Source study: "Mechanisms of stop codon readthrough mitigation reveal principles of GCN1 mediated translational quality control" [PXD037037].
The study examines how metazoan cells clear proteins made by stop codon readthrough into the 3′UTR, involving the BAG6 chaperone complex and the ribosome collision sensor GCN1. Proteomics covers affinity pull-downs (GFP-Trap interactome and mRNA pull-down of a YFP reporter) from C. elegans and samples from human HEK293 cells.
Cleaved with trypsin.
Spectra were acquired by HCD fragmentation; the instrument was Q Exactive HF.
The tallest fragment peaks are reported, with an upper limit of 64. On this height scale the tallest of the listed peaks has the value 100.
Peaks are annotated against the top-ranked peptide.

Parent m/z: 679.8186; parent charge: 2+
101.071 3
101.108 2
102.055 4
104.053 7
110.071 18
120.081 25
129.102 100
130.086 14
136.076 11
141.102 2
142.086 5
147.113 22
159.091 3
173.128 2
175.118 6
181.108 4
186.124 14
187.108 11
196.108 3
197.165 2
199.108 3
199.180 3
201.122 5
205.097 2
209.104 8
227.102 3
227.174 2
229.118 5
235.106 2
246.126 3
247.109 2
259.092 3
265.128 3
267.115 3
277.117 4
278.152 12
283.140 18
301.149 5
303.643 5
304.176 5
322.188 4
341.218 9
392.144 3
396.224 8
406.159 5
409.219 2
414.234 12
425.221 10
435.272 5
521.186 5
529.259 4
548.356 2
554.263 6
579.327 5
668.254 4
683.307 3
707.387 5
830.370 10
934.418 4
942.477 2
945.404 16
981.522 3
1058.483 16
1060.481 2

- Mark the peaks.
  101.108: imm K
102.055: imm E
104.053: imm M
120.081: imm F
129.102: y1-H2O
130.086: y1-NH3
147.113: y1
278.152: y2
283.140: b3-H2O
301.149: b3
392.144: internal-DFE
396.224: b4-H2O
406.159: internal-FEE
414.234: b4
425.221: y3
521.186: internal-DFEE
529.259: b5
554.263: y4
683.307: y5
830.370: y6
934.418: b8
945.404: y7
1058.483: y8

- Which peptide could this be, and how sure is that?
  * DGKLDFEEFMK (prob. 99%)

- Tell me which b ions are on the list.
  b3, b4, b5 and b8.

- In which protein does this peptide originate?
  Mitochondrial adenyl nucleotide antiporter SLC25A24 (SLC25A24, Q6NUK1, Homo sapiens), residues 72 to 82.

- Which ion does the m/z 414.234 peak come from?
  The ion observed at m/z 414.234 is b4. It represents the first 4 residues (DGKL), charge 1+.

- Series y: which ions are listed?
  y1, y2, y3, y4, y5, y6, y7 and y8.